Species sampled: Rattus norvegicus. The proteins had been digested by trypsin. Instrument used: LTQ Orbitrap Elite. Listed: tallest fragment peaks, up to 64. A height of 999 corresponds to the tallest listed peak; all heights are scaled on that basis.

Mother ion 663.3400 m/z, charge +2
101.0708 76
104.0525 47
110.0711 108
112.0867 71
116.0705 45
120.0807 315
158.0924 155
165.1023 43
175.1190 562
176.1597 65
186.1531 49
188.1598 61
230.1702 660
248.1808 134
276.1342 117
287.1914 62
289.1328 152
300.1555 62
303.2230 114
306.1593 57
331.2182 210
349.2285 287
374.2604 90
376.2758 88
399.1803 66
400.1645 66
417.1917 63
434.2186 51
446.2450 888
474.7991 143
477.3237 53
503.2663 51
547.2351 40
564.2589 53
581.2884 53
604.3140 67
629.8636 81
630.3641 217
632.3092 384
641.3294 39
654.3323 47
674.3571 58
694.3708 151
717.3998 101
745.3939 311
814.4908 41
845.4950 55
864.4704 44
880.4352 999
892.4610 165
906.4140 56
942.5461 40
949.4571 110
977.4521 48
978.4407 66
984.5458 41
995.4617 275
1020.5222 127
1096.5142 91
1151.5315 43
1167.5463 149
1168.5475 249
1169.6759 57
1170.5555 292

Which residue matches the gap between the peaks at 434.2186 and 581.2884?
Gap: 147.0698 | Match: phenylalanine (F) | Residue mass: 147.0684

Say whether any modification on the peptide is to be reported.
Yes, specifically a TMT 6/10/11-plex tag on the N-terminus and deamidation on N2.

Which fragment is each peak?
175.12 -> y1+ +R, 306.16 -> y2+ +M, 434.22 -> y3+ +Q, 581.29 -> y4+ +F, 694.37 -> y5+ +I, 880.44 -> y7+ +GE, 995.46 -> y8+ +N(deam), 331.22 -> b1+ +(tmt)-T, 446.25 -> b2+ +N(deam), 503.27 -> b3+ +G, 632.31 -> b4+ +E, 745.39 -> b5+ +I, 892.46 -> b6+ +F, 1020.52 -> b7+ +Q, 158.09 -> y1-NH3+, 289.13 -> y2-NH3+, 417.19 -> y3-NH3+, 564.26 -> y4-NH3+, 977.45 -> y8-H2O+, 978.44 -> y8-NH3+, 303.22 -> a1+, 604.31 -> a4+, 717.40 -> a5+, 864.47 -> a6+, 654.33 -> parent-H2O++, 276.13 -> internal FQ, 300.16 -> internal GEI, 101.07 -> imm Q, 104.05 -> imm M, 112.09 -> imm R-NH3, 120.08 -> imm F, 230.17 -> cleaved tag

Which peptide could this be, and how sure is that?
(tmt)-TN(deam)GEIFQMR
P(correct): 99%

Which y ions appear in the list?
y1, y2, y3, y4, y5, y7 and y8.

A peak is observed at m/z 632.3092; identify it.
What appears at m/z 632.3092 is b4+, namely the first 4 residues (TNGE), charge 1+.

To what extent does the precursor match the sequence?
Error +0.5 ppm vs. calculated m/z 663.3397.

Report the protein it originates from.
Annexin A10 (Anxa10, A0ABK0L9T9), residues 125 to 133; the same sequence is also encoded elsewhere (other genes: 1).